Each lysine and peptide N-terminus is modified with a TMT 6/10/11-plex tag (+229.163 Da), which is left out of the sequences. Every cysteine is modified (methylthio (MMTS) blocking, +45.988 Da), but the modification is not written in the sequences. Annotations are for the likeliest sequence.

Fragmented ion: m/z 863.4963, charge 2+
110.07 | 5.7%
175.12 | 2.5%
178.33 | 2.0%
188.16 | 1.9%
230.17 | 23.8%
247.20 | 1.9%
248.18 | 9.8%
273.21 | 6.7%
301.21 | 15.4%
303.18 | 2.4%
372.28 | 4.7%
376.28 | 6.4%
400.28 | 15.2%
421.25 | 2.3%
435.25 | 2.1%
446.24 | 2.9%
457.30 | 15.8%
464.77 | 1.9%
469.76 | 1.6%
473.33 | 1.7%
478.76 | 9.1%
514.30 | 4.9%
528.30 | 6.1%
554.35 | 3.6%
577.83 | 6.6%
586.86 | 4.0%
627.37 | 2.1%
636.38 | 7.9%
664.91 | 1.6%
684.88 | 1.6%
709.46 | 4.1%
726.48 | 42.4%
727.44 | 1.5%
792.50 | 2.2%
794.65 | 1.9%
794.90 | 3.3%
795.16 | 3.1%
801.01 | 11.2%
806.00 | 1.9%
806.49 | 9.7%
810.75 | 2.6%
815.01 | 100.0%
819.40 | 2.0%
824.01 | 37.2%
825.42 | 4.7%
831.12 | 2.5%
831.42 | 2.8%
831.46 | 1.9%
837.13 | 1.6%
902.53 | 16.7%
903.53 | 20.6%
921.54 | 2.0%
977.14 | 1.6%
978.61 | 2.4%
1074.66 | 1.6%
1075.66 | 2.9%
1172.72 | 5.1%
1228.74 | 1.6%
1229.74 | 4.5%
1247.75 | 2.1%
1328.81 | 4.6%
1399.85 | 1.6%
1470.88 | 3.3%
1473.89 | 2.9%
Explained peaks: 376.28 y1, 726.48 y4, 301.21 b1, 400.28 b2, 457.30 b3, 554.35 b4, 709.46 y4-17, 1074.66 y8-98, 1228.74 y10-98, 902.53 b8-98, 273.21 a1, 372.28 a2, 230.17 tag ion
Ranked matches:
  AVGPPPAT[Phospho]PPRK (99%)
PTMs: phosphorylation on T8
Chemical formula: C70[13C]8H131N18[15N]2O21P
Calculated monoisotopic mass: 1724.9744 Da
Precursor error: +2.1 ppm
Bonds covered: 6 of 11
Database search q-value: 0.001
Protein match: Striated muscle-specific serine/threonine-protein kinase (Speg, Q62407)
Location: 2840-2851
Organism: Mus musculus
Observed mass: 1724.978 Da
Residues whose order the peaks leave open: P5-T8, P9-R11

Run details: Source organism: Mus musculus. Sample details: strain: C57BL/6J; material: quadriceps muscle; extract: TiO2 phosphopeptide enrichment (acetyl-lysine flow-through); sex: male; mixed groups: young, aged, aged + Corylin, pooled reference. The sample was digested using trypsin. The instrument in this experiment was Orbitrap Fusion Lumos.